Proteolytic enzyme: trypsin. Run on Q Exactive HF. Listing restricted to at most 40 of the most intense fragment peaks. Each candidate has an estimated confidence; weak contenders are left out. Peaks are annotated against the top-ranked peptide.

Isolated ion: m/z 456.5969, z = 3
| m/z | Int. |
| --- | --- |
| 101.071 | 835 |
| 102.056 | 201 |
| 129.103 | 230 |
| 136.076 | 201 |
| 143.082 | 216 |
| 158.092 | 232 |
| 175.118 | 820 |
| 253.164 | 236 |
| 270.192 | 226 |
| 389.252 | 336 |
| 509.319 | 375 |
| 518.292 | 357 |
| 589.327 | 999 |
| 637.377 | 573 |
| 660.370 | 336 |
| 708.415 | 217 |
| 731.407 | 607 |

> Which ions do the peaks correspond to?
175.118: y1
389.252: y3
518.292: y4
589.327: y5
660.370: y6
731.407: y7
270.192: b2
509.319: b5
637.377: b6
708.415: b7
158.092: y1-NH3
253.164: b2-NH3
143.082: internal AA
101.071: imm Q
102.056: imm E

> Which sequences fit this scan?
LRPAAQAAAETLR - 99%